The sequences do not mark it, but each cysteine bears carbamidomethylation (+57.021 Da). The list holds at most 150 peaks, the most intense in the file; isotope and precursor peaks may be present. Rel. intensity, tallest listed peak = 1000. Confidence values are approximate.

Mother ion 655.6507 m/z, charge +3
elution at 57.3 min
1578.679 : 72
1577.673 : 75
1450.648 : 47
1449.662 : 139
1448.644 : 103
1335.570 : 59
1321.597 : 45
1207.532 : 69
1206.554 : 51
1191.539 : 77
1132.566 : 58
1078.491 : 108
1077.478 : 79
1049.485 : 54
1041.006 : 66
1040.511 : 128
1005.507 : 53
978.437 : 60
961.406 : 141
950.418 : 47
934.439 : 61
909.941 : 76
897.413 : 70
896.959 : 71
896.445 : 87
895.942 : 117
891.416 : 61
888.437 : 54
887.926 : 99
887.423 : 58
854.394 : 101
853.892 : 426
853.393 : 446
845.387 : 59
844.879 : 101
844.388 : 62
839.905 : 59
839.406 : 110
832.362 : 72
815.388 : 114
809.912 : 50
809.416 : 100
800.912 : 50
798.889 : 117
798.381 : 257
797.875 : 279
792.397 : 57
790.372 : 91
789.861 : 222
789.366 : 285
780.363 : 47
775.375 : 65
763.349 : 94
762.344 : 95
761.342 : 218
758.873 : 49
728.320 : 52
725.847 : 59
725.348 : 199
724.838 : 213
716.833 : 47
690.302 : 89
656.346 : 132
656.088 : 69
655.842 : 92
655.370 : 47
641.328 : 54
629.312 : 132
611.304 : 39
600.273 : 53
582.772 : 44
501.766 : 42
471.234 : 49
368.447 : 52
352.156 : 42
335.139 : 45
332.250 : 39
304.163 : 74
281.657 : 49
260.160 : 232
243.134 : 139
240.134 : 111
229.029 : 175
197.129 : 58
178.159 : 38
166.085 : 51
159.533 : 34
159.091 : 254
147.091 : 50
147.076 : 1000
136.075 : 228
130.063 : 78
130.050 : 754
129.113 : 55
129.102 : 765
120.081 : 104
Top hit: KELEEWYARQDEQLQ, probability 99%
PTMs: none
Chemical formula: C86H129N23O30
Calculated monoisotopic mass: 1963.9276 Da
Precursor error: +1.4 ppm
Matched intensity: 52%
Bonds covered: 9 of 14
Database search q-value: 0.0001
Protein match: Clathrin light chain A (CLTA, P09496)
Measured neutral mass: 1963.930 Da
Order not shown by the fragments: K1-L3, R9-D11
Peak annotations: y1 (147.08); y1-17 (130.05); b13^2 (853.39); b13^2 isotope (853.89); b12^2 (789.37); y12^2 (797.88); y12^2 isotope (798.38); imm. W (159.09); y2 (260.16); imm. Y (136.08); b12^2 isotope (789.86); b11^2 (724.84); y2-17 (243.13); b5 (629.31); y12^2 2nd isotope (798.89); b6 (815.39); b2-18 (240.13); y11-17 (1448.64); b13^2 2nd isotope (854.39); b13-17^2 (844.88); b14^2 (909.94); y12-17 (1577.67); y12-17 isotope (1578.68); b13-18^2 (844.39); b7 (978.44); b13-17^2 isotope (845.39); imm. R (129.11); b8 (1049.49); b12-18^2 (780.36); b5-18 (611.30)

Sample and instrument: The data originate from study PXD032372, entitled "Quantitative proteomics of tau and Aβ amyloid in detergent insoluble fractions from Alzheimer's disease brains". This one is from Homo sapiens. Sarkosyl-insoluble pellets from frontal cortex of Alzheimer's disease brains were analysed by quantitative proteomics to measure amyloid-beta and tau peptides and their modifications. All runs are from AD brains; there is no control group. The sample: material: frontal cortex; clinical group: Alzheimer's disease. Protease used: Lys-N. These are HCD spectra acquired on Orbitrap Eclipse.